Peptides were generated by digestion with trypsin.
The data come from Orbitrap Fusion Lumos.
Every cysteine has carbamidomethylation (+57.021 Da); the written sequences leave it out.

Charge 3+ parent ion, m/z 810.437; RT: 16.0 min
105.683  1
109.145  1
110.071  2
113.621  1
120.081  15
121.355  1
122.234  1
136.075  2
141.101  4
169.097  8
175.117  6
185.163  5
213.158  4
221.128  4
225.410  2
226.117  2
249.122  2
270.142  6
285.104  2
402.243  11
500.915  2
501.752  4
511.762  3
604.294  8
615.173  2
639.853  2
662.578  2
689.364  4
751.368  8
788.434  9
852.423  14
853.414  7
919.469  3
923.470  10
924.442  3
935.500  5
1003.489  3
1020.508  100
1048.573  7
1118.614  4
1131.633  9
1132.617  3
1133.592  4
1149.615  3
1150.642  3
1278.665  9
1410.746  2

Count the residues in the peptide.
The peptide has 21 residues.

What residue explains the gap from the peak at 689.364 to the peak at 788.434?
A residue mass of 99.068, that of valine (V), matches the observed gap of 99.070.

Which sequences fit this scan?
LVNPQHVFLTFLPATFSDVQR (99%)

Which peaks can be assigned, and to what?
1020.508 [y9]; 120.081 [imm(F)]; 852.423 [y7]; 402.243 [y3]; 923.470 [y8]; 788.434 [b7]; 1131.633 [b10-18]; 751.368 [y6]; 169.097 [internal PA]; 604.294 [y5]; 1048.573 [b9]; 175.117 [y1]; 270.142 [internal PAT]; 185.163 [a2]; 935.500 [b8]; 141.101 [internal PA-28]; 221.128 [internal TF-28]; 213.158 [b2]; 501.752 [y9-18^2+]; 1133.592 [y10]; 689.364 [b6]; 1003.489 [y9-17]; 1132.617 [b10-17]; 1149.615 [y20-18^2+]; 226.117 [internal PQ]; 639.853 [b11-18^2+]; 249.122 [internal TF]; 110.071 [imm(H)]

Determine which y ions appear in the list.
y1, y3, y5, y6, y7, y8, y9 and y10.

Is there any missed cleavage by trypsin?
Missed cleavages: none.